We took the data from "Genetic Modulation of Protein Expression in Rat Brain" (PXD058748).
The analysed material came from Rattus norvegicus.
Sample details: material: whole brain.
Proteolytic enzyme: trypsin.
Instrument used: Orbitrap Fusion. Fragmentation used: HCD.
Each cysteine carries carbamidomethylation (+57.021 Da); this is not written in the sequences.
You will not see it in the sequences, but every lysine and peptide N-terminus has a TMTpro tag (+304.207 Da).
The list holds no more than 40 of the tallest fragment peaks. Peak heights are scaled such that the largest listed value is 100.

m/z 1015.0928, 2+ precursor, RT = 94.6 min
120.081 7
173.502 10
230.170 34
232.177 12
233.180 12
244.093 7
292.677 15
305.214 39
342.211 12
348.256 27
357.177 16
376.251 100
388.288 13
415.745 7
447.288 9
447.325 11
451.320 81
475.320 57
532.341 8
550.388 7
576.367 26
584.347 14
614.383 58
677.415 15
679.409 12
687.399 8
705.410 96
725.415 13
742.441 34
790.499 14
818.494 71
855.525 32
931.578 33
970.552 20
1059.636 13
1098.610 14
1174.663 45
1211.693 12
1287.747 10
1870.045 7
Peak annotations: y1 +K 451.320, y2 +Y 614.383, y3 +Q 742.441, y4 +I 855.525, y5 +D 970.552, y6 +Q 1098.610, y7 +L 1211.693, b1 +A 376.251, b2 +V 475.320, b3 +T 576.367, b4 +E 705.410, b5 +I 818.494, b6 +L 931.578, b7 +Q 1059.636, b8 +D 1174.663, b9 +I 1287.747, y3-NH3 725.415, b4-H2O 687.399, a1 348.256, a2 447.325, a4 677.415, a5 790.499, internal-QD 244.093, internal-LQD 357.177, whole tag 305.214
Proposed sequence: AVTEILQDIQYK, almost certain, 99%
Formula: C80[13C]14H155N17[15N]4O27
Calculated mass: 2028.1752 Da
Precursor mass error: -2.1 ppm
From protein: Carbonic anhydrase-related protein (Ca8, Q5PPN4)
Location: 181-192
Measured neutral mass: 2028.171 Da
Residues the ladder does not order: none